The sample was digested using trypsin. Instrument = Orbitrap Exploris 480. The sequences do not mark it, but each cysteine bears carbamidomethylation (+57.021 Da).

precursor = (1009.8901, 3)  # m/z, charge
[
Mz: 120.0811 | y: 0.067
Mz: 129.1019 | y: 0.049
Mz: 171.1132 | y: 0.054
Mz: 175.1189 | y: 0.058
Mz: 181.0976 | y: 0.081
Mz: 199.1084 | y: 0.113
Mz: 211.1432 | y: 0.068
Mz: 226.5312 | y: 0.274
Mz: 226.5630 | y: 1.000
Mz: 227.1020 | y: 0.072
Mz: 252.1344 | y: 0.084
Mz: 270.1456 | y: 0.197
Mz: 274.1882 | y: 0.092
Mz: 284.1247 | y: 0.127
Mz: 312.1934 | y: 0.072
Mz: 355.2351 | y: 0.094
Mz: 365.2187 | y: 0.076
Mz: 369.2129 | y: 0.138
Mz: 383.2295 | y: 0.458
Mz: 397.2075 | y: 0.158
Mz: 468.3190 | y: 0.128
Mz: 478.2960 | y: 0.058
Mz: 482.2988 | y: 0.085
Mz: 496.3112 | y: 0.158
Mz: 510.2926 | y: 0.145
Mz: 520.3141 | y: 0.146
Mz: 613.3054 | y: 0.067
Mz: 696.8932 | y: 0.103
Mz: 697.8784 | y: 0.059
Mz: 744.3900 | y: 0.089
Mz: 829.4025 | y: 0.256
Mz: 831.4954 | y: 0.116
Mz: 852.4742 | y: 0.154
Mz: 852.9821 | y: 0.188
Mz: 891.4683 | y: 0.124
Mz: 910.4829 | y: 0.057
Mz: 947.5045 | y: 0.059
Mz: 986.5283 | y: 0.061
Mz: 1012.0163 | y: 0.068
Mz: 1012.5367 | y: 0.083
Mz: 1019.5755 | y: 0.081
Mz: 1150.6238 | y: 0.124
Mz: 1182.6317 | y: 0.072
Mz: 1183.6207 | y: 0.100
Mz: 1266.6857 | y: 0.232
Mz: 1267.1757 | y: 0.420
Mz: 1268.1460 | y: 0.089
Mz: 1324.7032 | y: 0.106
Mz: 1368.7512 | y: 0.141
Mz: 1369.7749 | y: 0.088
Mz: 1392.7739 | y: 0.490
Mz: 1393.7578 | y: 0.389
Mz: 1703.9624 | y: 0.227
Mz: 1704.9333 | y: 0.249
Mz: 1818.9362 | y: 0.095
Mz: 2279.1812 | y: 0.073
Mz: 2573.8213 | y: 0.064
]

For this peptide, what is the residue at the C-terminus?
R, that is, arginine.

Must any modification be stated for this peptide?
Modifications to report: none.

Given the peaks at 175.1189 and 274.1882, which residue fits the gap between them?
For a gap of 99.0693, the match is valine (V), with residue mass 99.0684.

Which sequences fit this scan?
{"IPTALPEGLLGFDPTLPLYKFNLNEVR": "99%"}

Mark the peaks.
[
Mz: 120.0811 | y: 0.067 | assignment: imm F
Mz: 129.1019 | y: 0.049 | assignment: n/a
Mz: 171.1132 | y: 0.054 | assignment: n/a
Mz: 175.1189 | y: 0.058 | assignment: y1
Mz: 181.0976 | y: 0.081 | assignment: n/a
Mz: 199.1084 | y: 0.113 | assignment: n/a
Mz: 211.1432 | y: 0.068 | assignment: b2
Mz: 226.5312 | y: 0.274 | assignment: n/a
Mz: 226.5630 | y: 1.000 | assignment: n/a
Mz: 227.1020 | y: 0.072 | assignment: n/a
Mz: 252.1344 | y: 0.084 | assignment: int. PTA-H2O
Mz: 270.1456 | y: 0.197 | assignment: int. PTA
Mz: 274.1882 | y: 0.092 | assignment: y2
Mz: 284.1247 | y: 0.127 | assignment: int. PEG
Mz: 312.1934 | y: 0.072 | assignment: b3
Mz: 355.2351 | y: 0.094 | assignment: a4
Mz: 365.2187 | y: 0.076 | assignment: b4-H2O
Mz: 369.2129 | y: 0.138 | assignment: n/a
Mz: 383.2295 | y: 0.458 | assignment: b4
Mz: 397.2075 | y: 0.158 | assignment: int. LPEG
Mz: 468.3190 | y: 0.128 | assignment: a5
Mz: 478.2960 | y: 0.058 | assignment: b5-H2O
Mz: 482.2988 | y: 0.085 | assignment: n/a
Mz: 496.3112 | y: 0.158 | assignment: b5
Mz: 510.2926 | y: 0.145 | assignment: y8++
Mz: 520.3141 | y: 0.146 | assignment: n/a
Mz: 613.3054 | y: 0.067 | assignment: n/a
Mz: 696.8932 | y: 0.103 | assignment: y11++
Mz: 697.8784 | y: 0.059 | assignment: n/a
Mz: 744.3900 | y: 0.089 | assignment: y6
Mz: 829.4025 | y: 0.256 | assignment: n/a
Mz: 831.4954 | y: 0.116 | assignment: n/a
Mz: 852.4742 | y: 0.154 | assignment: y14++
Mz: 852.9821 | y: 0.188 | assignment: y14++ iso1
Mz: 891.4683 | y: 0.124 | assignment: y7
Mz: 910.4829 | y: 0.057 | assignment: n/a
Mz: 947.5045 | y: 0.059 | assignment: n/a
Mz: 986.5283 | y: 0.061 | assignment: n/a
Mz: 1012.0163 | y: 0.068 | assignment: y17++
Mz: 1012.5367 | y: 0.083 | assignment: n/a
Mz: 1019.5755 | y: 0.081 | assignment: y8
Mz: 1150.6238 | y: 0.124 | assignment: n/a
Mz: 1182.6317 | y: 0.072 | assignment: y9
Mz: 1183.6207 | y: 0.100 | assignment: n/a
Mz: 1266.6857 | y: 0.232 | assignment: y22++
Mz: 1267.1757 | y: 0.420 | assignment: n/a
Mz: 1268.1460 | y: 0.089 | assignment: n/a
Mz: 1324.7032 | y: 0.106 | assignment: b13
Mz: 1368.7512 | y: 0.141 | assignment: b25-H2O++
Mz: 1369.7749 | y: 0.088 | assignment: n/a
Mz: 1392.7739 | y: 0.490 | assignment: y11
Mz: 1393.7578 | y: 0.389 | assignment: n/a
Mz: 1703.9624 | y: 0.227 | assignment: y14
Mz: 1704.9333 | y: 0.249 | assignment: n/a
Mz: 1818.9362 | y: 0.095 | assignment: n/a
Mz: 2279.1812 | y: 0.073 | assignment: n/a
Mz: 2573.8213 | y: 0.064 | assignment: n/a
]

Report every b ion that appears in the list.
b2, b3, b4, b5 and b13.

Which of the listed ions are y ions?
y1, y2, y6, y7, y8, y9, y11, y14, y17 and y22.

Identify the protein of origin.
ABC-type dipeptide transport system, periplasmic component (Ferpe_0761, H9UBI5), residues 398 to 424.